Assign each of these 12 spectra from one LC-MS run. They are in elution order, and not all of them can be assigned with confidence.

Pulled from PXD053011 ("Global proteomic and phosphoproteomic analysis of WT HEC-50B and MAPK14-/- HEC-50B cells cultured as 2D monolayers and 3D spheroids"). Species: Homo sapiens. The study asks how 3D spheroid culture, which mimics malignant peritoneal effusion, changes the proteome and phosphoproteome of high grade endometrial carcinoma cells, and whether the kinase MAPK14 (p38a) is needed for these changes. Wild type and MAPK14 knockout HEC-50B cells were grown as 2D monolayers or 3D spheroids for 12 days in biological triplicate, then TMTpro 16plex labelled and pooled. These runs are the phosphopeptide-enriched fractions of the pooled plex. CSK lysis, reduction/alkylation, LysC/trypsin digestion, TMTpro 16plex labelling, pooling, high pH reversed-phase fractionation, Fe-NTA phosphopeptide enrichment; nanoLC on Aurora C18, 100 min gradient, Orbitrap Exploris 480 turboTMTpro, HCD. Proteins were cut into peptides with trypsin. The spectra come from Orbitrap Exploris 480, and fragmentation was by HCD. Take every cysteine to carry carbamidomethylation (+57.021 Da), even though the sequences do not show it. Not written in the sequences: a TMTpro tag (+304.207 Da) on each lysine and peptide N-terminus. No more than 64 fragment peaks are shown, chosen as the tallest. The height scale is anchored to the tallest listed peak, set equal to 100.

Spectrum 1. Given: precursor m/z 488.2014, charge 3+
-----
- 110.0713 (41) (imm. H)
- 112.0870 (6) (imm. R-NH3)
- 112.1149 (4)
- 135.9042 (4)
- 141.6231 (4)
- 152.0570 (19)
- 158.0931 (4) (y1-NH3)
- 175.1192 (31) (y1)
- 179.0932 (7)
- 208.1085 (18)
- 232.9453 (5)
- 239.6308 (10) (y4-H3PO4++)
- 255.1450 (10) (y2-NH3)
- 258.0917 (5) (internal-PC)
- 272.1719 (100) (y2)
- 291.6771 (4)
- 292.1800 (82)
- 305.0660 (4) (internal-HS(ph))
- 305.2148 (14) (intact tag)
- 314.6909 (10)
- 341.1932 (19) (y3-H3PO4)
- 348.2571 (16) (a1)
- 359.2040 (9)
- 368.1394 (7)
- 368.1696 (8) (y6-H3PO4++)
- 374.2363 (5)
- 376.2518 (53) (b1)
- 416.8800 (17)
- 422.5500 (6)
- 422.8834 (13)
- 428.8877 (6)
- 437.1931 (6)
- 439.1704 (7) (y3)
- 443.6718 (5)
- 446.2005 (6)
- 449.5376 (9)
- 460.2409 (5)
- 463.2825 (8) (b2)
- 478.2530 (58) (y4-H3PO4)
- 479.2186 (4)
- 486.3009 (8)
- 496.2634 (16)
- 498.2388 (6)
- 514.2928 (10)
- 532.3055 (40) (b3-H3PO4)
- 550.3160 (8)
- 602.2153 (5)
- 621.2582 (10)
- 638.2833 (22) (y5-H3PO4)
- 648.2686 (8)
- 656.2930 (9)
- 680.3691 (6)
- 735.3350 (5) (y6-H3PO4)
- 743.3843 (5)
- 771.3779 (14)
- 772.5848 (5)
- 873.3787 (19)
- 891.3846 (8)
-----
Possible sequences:
  ASS(ph)PCHS(ph)PR (confidence 0.98)
From protein: Kinesin-like protein KIF18B (KIF18B, Q86Y91) | Species: Homo sapiens | Order not fixed by the main ion series: S3-H6

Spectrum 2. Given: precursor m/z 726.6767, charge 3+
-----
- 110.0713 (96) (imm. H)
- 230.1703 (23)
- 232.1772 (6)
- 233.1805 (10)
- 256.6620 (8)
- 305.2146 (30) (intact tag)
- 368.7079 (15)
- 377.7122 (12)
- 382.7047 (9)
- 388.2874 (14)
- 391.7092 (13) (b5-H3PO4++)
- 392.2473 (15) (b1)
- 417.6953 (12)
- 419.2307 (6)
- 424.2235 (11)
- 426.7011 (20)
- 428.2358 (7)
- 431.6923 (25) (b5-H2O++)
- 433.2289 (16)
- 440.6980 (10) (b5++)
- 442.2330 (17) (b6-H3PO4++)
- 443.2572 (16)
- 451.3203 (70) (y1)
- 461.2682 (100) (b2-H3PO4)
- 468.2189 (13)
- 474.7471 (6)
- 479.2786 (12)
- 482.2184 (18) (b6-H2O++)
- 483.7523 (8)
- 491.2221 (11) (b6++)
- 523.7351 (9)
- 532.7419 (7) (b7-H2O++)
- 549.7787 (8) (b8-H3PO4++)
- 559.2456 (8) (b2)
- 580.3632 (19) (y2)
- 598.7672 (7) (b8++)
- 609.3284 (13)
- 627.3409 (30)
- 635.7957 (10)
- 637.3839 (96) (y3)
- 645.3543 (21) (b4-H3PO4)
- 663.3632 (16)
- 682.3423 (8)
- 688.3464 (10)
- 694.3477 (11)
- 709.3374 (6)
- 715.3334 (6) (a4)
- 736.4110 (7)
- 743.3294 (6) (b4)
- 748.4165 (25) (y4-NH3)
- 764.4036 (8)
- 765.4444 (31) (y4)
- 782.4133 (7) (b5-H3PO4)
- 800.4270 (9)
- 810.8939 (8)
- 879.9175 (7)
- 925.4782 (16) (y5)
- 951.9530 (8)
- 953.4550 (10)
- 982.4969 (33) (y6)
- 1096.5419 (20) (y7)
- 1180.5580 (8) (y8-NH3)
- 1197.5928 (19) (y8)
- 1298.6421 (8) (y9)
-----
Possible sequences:
  SS(ph)PSHTTNGCQGEK (confidence 0.65)
  SSPS(ph)HTTNGCQGEK (confidence 0.30)
From protein: Mitochondrial protein C2orf69 (C2orf69, Q8N8R5) | Species: Homo sapiens

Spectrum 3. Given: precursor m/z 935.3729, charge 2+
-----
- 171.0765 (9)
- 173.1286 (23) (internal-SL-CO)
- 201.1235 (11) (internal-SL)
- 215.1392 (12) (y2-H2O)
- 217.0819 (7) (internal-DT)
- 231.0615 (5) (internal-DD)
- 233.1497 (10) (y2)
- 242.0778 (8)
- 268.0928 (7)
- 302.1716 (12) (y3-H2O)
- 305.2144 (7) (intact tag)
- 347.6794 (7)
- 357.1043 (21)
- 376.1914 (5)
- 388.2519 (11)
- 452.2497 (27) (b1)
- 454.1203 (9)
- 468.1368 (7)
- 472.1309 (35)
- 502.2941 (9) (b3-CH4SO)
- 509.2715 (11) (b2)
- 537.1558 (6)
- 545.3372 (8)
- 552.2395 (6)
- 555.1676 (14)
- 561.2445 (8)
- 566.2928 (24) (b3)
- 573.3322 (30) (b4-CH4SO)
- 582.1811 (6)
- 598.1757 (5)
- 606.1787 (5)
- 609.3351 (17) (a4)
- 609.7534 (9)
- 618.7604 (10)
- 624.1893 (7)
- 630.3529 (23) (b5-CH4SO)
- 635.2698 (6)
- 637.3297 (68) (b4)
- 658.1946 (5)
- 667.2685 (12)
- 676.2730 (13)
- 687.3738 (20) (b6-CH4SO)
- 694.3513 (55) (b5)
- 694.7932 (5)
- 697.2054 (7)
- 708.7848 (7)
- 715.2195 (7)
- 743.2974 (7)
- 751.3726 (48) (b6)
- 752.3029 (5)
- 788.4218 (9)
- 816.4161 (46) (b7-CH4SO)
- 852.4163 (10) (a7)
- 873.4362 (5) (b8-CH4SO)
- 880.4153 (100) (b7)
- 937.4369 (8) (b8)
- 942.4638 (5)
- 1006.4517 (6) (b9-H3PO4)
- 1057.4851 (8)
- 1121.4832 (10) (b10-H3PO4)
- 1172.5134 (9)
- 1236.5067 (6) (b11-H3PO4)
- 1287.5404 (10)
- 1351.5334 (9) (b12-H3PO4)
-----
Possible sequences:
  M(ox)GGAGGEGS(ph)DDDTSLT (confidence 0.99)
From protein: START domain-containing protein 10 (STARD10, Q9Y365) | Species: Homo sapiens | Order not fixed by the main ion series: S9-S14, L15-T16

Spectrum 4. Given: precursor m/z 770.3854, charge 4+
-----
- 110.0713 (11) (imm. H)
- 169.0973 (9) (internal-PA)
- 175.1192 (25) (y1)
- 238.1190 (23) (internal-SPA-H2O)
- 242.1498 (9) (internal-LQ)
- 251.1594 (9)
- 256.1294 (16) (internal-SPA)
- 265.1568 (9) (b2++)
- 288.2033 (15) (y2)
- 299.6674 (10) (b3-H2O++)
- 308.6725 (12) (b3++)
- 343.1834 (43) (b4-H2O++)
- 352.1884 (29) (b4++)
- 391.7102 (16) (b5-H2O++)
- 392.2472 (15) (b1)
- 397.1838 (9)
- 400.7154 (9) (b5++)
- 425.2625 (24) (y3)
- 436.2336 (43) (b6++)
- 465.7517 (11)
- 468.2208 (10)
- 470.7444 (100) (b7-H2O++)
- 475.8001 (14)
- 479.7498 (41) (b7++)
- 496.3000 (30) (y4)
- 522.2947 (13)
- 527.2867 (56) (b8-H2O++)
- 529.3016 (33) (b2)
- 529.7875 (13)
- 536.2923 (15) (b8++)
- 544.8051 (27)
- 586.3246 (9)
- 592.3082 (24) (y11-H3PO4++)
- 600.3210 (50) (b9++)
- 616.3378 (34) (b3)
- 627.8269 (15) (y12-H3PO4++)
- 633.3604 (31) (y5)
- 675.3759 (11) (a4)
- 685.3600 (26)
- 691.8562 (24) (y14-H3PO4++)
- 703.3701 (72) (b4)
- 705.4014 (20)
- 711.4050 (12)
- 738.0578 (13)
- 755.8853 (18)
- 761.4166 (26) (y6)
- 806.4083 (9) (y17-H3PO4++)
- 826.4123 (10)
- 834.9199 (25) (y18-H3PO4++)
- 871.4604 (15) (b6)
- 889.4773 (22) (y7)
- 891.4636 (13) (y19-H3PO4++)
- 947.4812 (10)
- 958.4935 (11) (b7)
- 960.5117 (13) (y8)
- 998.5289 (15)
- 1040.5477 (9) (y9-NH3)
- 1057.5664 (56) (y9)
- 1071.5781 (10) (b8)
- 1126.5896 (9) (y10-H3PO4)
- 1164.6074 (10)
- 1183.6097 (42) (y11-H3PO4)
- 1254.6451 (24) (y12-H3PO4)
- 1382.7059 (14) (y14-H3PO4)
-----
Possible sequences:
  SHSSPASLQLGTGAGAAGS(ph)PAQQHAHLR (confidence 0.99)
From protein: WW domain-containing transcription regulator protein 1 (WWTR1, Q9GZV5) | Species: Homo sapiens | Order not fixed by the main ion series: L10-S19

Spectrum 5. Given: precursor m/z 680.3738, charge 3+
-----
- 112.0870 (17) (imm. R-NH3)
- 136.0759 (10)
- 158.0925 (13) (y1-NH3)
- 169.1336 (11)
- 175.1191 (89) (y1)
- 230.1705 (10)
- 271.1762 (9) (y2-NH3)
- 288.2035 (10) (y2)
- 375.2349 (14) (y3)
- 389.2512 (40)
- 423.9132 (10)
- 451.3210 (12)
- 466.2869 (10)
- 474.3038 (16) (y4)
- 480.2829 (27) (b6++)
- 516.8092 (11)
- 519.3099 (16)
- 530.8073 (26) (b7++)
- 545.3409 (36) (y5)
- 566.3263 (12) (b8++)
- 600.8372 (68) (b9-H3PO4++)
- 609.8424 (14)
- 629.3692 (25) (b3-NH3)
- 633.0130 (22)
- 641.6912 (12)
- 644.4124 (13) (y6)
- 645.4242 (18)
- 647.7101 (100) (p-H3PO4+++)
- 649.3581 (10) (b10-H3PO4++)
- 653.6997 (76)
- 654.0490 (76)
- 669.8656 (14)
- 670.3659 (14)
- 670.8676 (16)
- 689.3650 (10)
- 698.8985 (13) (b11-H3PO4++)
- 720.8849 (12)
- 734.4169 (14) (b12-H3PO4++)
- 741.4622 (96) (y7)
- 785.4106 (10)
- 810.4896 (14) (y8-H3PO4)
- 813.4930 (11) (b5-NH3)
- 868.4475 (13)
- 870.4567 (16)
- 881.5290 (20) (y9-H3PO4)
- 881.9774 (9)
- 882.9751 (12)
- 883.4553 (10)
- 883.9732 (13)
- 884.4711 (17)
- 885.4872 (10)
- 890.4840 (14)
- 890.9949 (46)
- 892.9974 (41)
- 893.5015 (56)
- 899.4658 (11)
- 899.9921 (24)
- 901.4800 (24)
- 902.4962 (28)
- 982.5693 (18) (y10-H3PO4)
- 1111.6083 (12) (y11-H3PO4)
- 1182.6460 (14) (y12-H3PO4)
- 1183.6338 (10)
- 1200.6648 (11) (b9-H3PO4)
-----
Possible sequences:
  RQGLAETAS(ph)PVAVSLR (confidence 0.99)
From protein: Pericentriolar material 1 protein (PCM1, Q15154) | Species: Homo sapiens | Order not fixed by the main ion series: R1-E6

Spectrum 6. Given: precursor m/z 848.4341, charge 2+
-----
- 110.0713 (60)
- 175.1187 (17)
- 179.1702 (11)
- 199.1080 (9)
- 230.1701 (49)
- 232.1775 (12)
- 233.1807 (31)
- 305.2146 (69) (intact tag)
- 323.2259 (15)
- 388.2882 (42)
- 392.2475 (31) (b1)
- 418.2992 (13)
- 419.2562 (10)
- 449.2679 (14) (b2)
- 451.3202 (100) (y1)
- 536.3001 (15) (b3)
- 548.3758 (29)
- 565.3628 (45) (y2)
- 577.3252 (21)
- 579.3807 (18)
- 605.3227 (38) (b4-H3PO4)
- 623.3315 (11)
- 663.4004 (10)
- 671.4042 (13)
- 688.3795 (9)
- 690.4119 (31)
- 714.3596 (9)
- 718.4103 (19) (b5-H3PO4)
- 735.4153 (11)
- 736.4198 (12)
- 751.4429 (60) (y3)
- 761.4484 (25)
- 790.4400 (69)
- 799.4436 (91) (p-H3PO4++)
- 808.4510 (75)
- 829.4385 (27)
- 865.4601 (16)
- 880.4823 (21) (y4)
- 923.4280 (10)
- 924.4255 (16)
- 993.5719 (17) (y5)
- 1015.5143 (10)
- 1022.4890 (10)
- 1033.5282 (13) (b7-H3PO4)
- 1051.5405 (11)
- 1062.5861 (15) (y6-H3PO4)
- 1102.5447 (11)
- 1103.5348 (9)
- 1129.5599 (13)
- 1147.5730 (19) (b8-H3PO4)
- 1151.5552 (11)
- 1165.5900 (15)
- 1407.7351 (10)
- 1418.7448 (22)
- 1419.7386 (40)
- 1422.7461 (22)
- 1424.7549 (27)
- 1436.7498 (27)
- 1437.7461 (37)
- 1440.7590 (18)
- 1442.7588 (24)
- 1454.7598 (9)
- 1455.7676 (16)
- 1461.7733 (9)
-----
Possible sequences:
  SGSS(ph)LEWNK (confidence 0.99)
From protein: Protein TANC1 (TANC1, Q9C0D5) | Species: Homo sapiens | Order not fixed by the main ion series: none

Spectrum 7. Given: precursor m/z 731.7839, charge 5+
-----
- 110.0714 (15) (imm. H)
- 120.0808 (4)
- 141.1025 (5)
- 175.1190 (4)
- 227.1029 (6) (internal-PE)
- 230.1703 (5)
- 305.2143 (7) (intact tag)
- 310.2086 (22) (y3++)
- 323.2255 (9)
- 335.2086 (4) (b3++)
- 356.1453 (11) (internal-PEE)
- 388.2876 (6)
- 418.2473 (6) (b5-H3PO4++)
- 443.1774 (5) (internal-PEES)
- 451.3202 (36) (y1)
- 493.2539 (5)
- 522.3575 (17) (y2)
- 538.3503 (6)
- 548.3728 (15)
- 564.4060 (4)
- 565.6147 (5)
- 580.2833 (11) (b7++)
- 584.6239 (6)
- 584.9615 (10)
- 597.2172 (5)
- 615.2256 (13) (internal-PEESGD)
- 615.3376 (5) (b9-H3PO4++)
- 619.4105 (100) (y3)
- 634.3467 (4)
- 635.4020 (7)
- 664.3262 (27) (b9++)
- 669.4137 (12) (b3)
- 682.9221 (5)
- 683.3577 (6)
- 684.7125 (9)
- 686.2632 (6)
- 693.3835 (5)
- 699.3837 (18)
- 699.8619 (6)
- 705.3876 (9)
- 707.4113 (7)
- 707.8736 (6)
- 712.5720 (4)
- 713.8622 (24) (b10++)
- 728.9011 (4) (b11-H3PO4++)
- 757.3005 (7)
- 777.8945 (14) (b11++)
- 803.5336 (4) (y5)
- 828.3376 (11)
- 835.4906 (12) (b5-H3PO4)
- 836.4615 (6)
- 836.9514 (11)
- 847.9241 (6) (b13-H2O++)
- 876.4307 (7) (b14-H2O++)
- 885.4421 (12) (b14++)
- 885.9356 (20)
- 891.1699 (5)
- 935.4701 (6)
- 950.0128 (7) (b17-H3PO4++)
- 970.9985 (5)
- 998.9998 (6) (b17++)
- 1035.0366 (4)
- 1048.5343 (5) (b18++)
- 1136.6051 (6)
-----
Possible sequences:
  RHAPS(ph)PEPAVQGTGVAGVPEESGDAAAIPAK (confidence 0.90)
From protein: Uracil-DNA glycosylase (UNG, P13051) | Species: Homo sapiens | Order not fixed by the main ion series: R1-A3, P4-E7, P8-A9, G12-G14, V15-G17, P19-A26, A27-I28

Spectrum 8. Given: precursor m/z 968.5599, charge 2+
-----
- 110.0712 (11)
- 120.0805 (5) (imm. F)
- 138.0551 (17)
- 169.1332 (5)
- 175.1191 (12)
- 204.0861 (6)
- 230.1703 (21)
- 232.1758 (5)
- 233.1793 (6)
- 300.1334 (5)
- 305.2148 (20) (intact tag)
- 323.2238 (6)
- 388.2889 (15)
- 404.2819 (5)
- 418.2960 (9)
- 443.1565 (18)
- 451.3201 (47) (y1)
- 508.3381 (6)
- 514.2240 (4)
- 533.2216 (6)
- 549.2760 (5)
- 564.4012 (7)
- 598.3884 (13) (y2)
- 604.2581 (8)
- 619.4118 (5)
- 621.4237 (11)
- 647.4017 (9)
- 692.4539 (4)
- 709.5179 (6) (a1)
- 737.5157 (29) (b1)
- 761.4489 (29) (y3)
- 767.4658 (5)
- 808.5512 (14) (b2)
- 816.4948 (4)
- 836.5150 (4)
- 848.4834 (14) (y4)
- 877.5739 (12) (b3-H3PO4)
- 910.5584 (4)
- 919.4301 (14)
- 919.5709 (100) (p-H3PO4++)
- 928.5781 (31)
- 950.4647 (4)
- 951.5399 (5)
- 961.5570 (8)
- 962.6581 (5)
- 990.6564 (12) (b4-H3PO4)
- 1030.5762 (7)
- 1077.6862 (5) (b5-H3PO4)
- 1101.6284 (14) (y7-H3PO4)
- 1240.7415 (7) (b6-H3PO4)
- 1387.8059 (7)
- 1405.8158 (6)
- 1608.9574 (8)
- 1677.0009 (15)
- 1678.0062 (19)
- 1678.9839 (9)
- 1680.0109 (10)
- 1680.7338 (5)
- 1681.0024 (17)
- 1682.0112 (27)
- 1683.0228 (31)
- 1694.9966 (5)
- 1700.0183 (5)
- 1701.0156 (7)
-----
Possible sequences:
  KAS(ph)ISYFK (confidence 0.99)
From protein: SWI/SNF-related matrix-associated actin-dependent regulator of chromatin subfamily A containing DEAD/H box 1 (SMARCAD1, Q9H4L7) | Species: Homo sapiens | Order not fixed by the main ion series: S3-I4

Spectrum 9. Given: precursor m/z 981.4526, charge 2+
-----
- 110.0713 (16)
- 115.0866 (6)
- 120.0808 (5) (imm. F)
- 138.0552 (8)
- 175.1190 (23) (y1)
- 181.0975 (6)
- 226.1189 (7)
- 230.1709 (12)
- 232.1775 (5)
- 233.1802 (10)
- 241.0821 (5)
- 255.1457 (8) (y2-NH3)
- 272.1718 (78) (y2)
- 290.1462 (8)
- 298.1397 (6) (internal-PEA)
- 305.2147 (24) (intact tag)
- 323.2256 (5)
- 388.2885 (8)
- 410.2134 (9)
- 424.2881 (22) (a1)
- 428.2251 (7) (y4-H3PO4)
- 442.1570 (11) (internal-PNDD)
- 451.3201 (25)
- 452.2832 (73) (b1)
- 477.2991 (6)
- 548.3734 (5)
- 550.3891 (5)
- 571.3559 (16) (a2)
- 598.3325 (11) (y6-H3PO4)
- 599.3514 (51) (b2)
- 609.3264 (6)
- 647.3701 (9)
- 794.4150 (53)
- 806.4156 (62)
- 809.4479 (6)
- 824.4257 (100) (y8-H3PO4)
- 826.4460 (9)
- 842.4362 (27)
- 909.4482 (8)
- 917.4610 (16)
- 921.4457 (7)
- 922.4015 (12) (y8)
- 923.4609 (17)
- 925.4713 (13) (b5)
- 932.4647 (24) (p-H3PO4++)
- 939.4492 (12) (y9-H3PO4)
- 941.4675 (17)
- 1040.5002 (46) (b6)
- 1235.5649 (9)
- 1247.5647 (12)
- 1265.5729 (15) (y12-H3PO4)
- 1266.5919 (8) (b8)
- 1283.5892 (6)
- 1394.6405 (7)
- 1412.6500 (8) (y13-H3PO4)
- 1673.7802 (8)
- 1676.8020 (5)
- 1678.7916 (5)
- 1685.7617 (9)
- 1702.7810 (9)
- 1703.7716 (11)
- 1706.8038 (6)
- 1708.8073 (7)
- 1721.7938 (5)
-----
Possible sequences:
  FFPNDDPEAVSS(ph)PR (confidence 0.90)
  FFPNDDPEAVS(ph)SPR (confidence 0.10)
From protein: Ribosomal protein S6 kinase delta-1 (RPS6KC1, Q96S38) | Species: Homo sapiens | Order not fixed by the main ion series: P3-D5, P7-E8, A9-S12

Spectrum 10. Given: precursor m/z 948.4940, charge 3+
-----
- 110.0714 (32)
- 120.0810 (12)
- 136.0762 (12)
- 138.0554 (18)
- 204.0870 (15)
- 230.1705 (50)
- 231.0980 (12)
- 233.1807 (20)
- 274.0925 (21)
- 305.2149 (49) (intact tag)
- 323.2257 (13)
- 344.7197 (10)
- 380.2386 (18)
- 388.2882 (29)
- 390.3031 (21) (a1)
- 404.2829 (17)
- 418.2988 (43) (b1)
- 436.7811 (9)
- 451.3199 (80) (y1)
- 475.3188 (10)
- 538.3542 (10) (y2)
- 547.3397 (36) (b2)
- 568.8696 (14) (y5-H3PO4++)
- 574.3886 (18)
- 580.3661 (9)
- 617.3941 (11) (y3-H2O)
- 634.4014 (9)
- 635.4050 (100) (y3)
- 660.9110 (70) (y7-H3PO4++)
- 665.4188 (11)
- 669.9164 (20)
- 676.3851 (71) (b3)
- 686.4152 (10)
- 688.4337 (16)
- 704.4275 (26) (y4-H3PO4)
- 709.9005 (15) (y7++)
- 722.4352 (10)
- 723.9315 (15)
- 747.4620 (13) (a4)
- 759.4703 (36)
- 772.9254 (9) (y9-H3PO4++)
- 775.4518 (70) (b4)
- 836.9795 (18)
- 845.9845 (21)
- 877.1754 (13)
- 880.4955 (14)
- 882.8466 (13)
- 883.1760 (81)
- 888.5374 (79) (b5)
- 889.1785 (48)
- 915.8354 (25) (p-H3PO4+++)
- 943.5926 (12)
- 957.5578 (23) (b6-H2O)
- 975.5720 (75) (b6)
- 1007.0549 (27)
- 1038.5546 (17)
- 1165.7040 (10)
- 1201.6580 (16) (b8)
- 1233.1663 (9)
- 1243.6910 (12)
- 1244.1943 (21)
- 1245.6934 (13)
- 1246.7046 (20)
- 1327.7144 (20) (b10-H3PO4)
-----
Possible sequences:
  IEEVLSPEGS(ph)PSKS(ph)PSK (confidence 0.90)
  IEEVLSPEGS(ph)PS(ph)KSPSK (confidence 0.10)
From protein: Gamma-adducin (ADD3, Q9UEY8) | Species: Homo sapiens | Order not fixed by the main ion series: P7-E8, G9-S10, P11-S14

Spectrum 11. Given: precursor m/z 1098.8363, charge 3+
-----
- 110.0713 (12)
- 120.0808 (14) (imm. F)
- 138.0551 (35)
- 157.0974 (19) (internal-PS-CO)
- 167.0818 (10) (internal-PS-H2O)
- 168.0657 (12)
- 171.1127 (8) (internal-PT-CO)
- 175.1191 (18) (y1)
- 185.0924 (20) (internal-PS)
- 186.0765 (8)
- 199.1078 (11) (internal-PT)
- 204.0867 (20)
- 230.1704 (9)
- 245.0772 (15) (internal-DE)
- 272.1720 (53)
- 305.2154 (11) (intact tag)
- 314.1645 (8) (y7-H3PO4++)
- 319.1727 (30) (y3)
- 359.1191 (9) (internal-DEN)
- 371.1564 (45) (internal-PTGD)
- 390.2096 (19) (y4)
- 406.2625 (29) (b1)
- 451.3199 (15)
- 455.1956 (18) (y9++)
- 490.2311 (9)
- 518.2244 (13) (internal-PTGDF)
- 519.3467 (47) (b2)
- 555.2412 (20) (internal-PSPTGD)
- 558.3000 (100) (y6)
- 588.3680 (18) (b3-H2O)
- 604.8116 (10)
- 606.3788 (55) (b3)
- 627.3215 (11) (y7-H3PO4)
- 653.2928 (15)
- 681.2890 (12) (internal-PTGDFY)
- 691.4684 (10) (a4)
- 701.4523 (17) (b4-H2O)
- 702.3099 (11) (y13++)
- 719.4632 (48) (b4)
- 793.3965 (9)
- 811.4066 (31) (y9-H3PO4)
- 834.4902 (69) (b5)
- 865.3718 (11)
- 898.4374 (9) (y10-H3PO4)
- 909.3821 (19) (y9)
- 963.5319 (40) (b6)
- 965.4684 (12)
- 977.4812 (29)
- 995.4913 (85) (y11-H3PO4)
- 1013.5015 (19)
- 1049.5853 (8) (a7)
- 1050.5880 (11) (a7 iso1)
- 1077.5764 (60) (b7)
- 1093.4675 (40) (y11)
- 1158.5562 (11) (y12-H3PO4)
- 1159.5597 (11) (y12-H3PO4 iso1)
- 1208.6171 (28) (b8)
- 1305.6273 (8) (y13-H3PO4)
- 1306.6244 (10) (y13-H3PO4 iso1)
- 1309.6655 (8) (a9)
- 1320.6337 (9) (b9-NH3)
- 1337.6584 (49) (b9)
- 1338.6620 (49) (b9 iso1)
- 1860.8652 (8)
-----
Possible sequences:
  TISIDENMEPSPTGDFYPSPSS(ph)PAAGSR (confidence 0.98)
From protein: Nuclear factor 1 B-type (NFIB, O00712) | Species: Homo sapiens | Order not fixed by the main ion series: P10-D15, F16-Y17, P18-S19, P20-S22, P23-A24, G26-S27

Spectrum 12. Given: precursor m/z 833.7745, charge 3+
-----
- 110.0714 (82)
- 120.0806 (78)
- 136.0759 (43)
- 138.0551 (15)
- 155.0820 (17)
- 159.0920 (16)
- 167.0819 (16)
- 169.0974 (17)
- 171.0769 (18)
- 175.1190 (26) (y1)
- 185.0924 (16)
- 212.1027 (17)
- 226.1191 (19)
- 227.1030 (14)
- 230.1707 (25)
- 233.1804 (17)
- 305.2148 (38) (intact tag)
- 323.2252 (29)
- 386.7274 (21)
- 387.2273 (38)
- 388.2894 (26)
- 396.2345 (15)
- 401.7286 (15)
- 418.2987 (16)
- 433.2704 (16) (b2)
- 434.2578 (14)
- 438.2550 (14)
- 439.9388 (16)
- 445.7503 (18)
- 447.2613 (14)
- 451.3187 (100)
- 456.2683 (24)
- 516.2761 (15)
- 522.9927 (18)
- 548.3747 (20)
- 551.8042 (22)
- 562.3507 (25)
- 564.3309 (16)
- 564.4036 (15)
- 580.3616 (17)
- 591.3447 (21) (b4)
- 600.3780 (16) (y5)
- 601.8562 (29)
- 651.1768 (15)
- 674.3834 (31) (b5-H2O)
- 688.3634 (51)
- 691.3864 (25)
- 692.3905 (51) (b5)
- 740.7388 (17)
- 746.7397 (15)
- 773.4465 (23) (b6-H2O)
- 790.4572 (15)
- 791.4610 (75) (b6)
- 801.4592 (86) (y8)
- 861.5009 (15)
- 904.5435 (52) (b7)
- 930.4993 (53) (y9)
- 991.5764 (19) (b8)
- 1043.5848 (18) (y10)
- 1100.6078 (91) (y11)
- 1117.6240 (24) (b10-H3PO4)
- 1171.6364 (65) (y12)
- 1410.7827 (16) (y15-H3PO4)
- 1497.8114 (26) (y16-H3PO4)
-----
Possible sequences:
  AGSATVLSGS(ph)IAGLEGGSQLALR (confidence 0.95)
From protein: Unconventional myosin-XVIIIa (MYO18A, Q92614) | Species: Homo sapiens | Order not fixed by the main ion series: A1-G2, S3-A4, G9-I11, G16-S18, Q19-L22